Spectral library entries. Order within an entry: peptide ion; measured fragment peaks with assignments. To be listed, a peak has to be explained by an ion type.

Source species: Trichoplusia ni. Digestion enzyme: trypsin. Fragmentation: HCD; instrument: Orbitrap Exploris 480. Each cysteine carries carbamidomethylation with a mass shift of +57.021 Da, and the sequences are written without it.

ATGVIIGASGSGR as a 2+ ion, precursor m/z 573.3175
145.098: 8.9 <a2>
155.083: 5.4 <b2-H2O>
158.093: 3.6 <y1-NH3>
173.093: 14.6 <b2>
175.120: 5.7 <y1>
185.166: 8.7 <internal-VI-CO>
212.104: 29.1 <b3-H2O>
213.161: 3.9 <internal-VI>
230.115: 12.9 <b3>
258.147: 7.8 <internal-TGV>
270.183: 5.7 <internal-GVI>
301.188: 33.1 <a4>
311.174: 4.9 <b4-H2O>
329.184: 32.6 <b4>
371.233: 5.5 <internal-TGVI>
376.196: 6.5 <y4>
414.275: 9.1 <a5>
442.270: 8.5 <b5>
463.229: 12.2 <y5>
534.268: 10.9 <y6>
591.288: 100.0 <y7>
704.373: 91.6 <y8>
817.458: 78.5 <y9>
973.540: 14.6 <y11>
Probability: 99%

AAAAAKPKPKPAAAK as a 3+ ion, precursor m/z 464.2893
129.103: 100.0 <y1-H2O>
130.088: 8.1 <y1-NH3>
143.083: 64.6 <b2>
147.114: 9.4 <y1>
169.098: 7.4 <internal-PA>
200.141: 26.5 <y2-H2O>
214.120: 25.8 <b3>
218.152: 5.9 <y2>
226.156: 22.1 <internal-KP>
285.158: 9.1 <b4>
289.189: 5.3 <y3>
311.173: 4.1 <internal-PAAA>
393.255: 8.4 <y12^3+>
416.933: 15.9 <y13^3+>
440.614: 11.1 <y14^3+>
454.293: 13.4 <y9^2+>
457.280: 26.8 <y5>
516.324: 5.1 <b11^2+>
516.828: 5.7 <b11^2+ iso1>
518.340: 6.4 <y10^2+>
551.845: 10.7 <b12^2+>
553.861: 13.2 <y11^2+>
587.363: 4.7 <b13^2+>
589.380: 19.7 <y12^2+>
624.897: 65.5 <y13^2+>
660.419: 14.6 <y14^2+>
682.430: 30.3 <y7>
810.524: 5.2 <y8>
907.577: 47.3 <y9>
Probability: 99%

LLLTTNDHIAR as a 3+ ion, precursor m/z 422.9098
158.094: 2.7 <y1-NH3>
175.121: 20.3 <y1>
199.182: 100.0 <a2>
227.177: 25.6 <b2>
246.158: 15.0 <y2>
248.654: 5.5 <y4^2+>
306.169: 3.6 <y5^2+>
359.242: 12.6 <y3>
363.191: 8.0 <y6^2+>
404.709: 9.8 <y7-H2O^2+>
405.205: 5.2 <y7-NH3^2+>
413.716: 29.3 <y7^2+>
455.234: 7.0 <y8-H2O^2+>
455.730: 4.6 <y8-NH3^2+>
464.238: 35.0 <y8^2+>
468.187: 3.0 <internal-TNDH>
496.302: 30.2 <y4>
511.777: 4.6 <y9-H2O^2+>
512.273: 3.7 <y9-NH3^2+>
520.781: 8.0 <y9^2+>
611.330: 13.2 <y5>
708.351: 3.3 <y6-NH3>
725.373: 33.1 <y6>
808.413: 2.4 <y7-H2O>
826.422: 44.5 <y7>
909.458: 2.2 <y8-H2O>
910.452: 2.3 <y8-NH3>
927.471: 28.6 <y8>
1040.557: 2.7 <y9>
Probability: 99%

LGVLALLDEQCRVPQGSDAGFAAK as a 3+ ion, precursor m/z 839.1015
120.082: 19.2 <Imm-F>
129.103: 22.8 <y1-H2O>
130.087: 16.3 <y1-NH3>
147.114: 25.8 <y1>
171.114: 26.5 <b2>
185.130: 23.0 <internal-LA>
218.152: 35.1 <y2>
270.183: 94.0 <b3>
289.189: 24.0 <y3>
298.215: 12.0 <internal-LAL>
341.221: 63.1 <internal-GVLA>
355.273: 16.7 <a4>
383.268: 17.3 <b4>
426.312: 23.5 <a5>
454.307: 34.2 <b5>
493.281: 14.4 <y5>
564.320: 45.3 <y6>
567.391: 13.3 <b6>
732.360: 11.0 <y14^2+>
823.399: 22.4 <y9>
852.403: 13.0 <y16-NH3^2+>
860.917: 22.9 <y16^2+>
918.430: 71.8 <y17^2+>
974.965: 73.9 <y18^2+>
1031.511: 100.0 <y19^2+>
1048.512: 63.7 <y11>
1067.032: 74.3 <y20^2+>
1123.578: 19.6 <y21^2+>
Probability: 99%

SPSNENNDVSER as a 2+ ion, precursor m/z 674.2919
157.098: 97.1 <a2>
175.120: 39.6 <y1>
185.093: 65.1 <b2>
202.084: 11.7 <internal-SN>
254.115: 18.9 <b3-H2O>
272.125: 10.2 <b3>
299.137: 10.6 <internal-PSN>
304.164: 15.5 <y2>
386.171: 11.9 <b4>
391.196: 44.1 <y3>
472.253: 11.4 <y4-H2O>
490.266: 42.9 <y4>
605.293: 23.9 <y5>
622.268: 23.7 <y11-NH3^2+>
630.781: 42.7 <y11^2+>
719.338: 38.4 <y6>
833.379: 66.2 <y7>
962.422: 53.6 <y8>
1059.437: 15.2 <y9-NH3>
1076.468: 54.5 <y9>
1146.470: 18.3 <y10-NH3>
1163.498: 100.0 <y10>
Probability: 99%